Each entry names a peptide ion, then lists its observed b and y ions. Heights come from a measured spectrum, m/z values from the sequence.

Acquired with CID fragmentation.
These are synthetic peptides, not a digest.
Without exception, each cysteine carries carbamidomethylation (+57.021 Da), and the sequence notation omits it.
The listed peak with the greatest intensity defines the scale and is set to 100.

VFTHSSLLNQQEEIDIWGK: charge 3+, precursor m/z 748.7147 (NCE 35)
243.129	6	b4++
247.144	1	b2
348.192	3	b3
366.208	2	y6++
386.703	2	b7++
390.214	63	y3
430.729	2	y7++
443.245	4	b8++
485.251	4	b4
495.251	3	y8++
500.267	14	b9++
503.298	26	y4
559.280	22	y9++
564.296	51	b10++
572.283	13	b5
618.325	84	y5
623.309	32	y10++
628.325	79	b11++
659.315	9	b6
680.331	73	y11++
692.846	95	b12++
731.409	98	y6
736.873	87	y12++
757.368	18	b13++
772.399	25	b7
793.415	11	y13++
813.910	43	b14++
836.931	7	y14++
860.451	96	y7
871.423	67	b15++
880.447	7	y15++
885.483	89	b8
927.965	86	b16++
948.976	5	y16++
989.494	100	y8
999.526	49	b9
1021.005	82	b17++
1049.516	26	b18++
1117.552	43	y9
1127.584	21	b10
1245.611	6	y10
1255.643	7	b11
1359.654	5	y11
1384.686	2	b12

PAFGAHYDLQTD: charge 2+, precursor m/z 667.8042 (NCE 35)
235.092	12	y2
316.166	2	b3
363.151	3	y3
373.187	2	b4
430.190	3	b8++
444.224	4	b5
446.196	2	y7++
476.235	5	y4
481.714	4	y8++
486.732	7	b9++
510.225	5	y9++
550.762	63	b10++
581.283	18	b6
583.759	14	y10++
591.262	11	y5
601.285	100	b11++
619.278	13	y11++
744.346	11	b7
754.325	8	y6
859.373	15	b8
891.384	7	y7
962.421	3	y8
972.457	26	b9
1019.443	4	y9
1100.516	46	b10
1166.511	4	y10
1237.548	1	y11

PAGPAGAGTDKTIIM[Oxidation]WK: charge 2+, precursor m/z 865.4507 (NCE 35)
333.192	13	y2
394.208	13	b5
451.230	13	b6
480.228	27	y3
522.267	20	b7
593.312	13	y4
699.358	13	b15++
706.396	7	y5
752.895	47	y14++
781.406	100	y15++
792.398	20	b16++
795.363	47	b10
807.443	20	y6
816.924	20	y16++
923.458	13	b11
935.538	33	y7
1024.506	7	b12
1050.565	7	y8
1137.590	27	b13
1151.613	7	y9
1208.634	40	y10
1250.674	53	b14
1279.672	13	y11
1336.693	13	y12
1397.709	20	b15

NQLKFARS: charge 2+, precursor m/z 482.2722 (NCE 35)
242.648	6	b4++
243.109	60	b2
262.151	10	y2
304.679	3	y5++
316.182	1	b5++
333.188	26	y3
356.193	51	b3
361.221	6	y6++
425.251	23	y7++
429.751	25	b7++
608.352	100	y5
631.356	6	b5
702.393	3	b6
721.436	95	y6

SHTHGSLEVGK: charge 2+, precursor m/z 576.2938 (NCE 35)
204.134	9	y2
225.098	46	b2
303.203	18	y3
304.133	2	b6++
326.146	18	b3
413.725	7	y8++
425.196	3	b8++
432.245	4	y4
463.205	7	b4
464.248	14	y9++
474.730	5	b9++
503.241	16	b10++
520.226	4	b5
532.778	13	y10++
545.329	23	y5
607.258	2	b6
632.361	8	y6
689.383	32	y7
720.342	4	b7
826.442	100	y8
849.385	28	b8
927.489	73	y9
948.453	23	b9
1005.475	10	b10

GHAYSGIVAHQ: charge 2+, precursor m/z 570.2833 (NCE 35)
195.088	32	b2
266.125	36	b3
284.135	12	y2
355.172	20	y3
356.193	4	y7++
393.201	4	b8++
429.188	20	b4
454.241	32	y4
473.243	8	y9++
497.249	56	b10++
516.220	32	b5
541.773	32	y10++
624.346	28	y6
686.326	24	b7
711.378	40	y7
785.394	20	b8
856.431	32	b9
874.442	64	y8
945.479	100	y9
993.490	16	b10

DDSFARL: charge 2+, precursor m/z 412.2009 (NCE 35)
132.102	11	y1
231.061	57	b2
288.203	34	y2
297.174	4	y5++
318.093	23	b3
346.654	9	b6++
354.687	2	y6++
359.240	79	y3
465.162	11	b4
506.309	49	y4
536.199	6	b5
593.341	100	y5
692.300	21	b6

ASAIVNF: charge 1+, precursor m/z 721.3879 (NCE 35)
230.114	2	b3
280.129	7	y2
343.198	24	b4
379.198	33	y3
442.266	100	b5
492.282	11	y4
556.309	65	b6
563.319	7	y5
650.351	1	y6

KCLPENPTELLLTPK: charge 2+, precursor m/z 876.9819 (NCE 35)
289.133	3	b2
345.213	7	y3
402.217	10	b3
458.297	3	y4
470.731	2	b8++
499.270	2	b4
506.308	2	y9++
535.253	2	b9++
571.381	4	y5
591.795	5	b10++
627.851	2	y11++
628.312	8	b5
648.337	4	b11++
676.377	22	y12++
684.465	4	y6
704.879	6	b12++
732.919	17	y13++
742.355	9	b6
755.403	6	b13++
803.929	13	b14++
812.934	19	y14++
813.508	16	y7
839.408	10	b7
914.556	3	y8
940.456	2	b8
1011.608	32	y9
1069.498	9	b9
1125.651	17	y10
1182.582	10	b10
1254.694	5	y11
1295.666	7	b11
1351.747	100	y12
1408.750	11	b12
1464.831	16	y13
1509.798	32	b13
1606.851	1	b14
1624.861	9	y14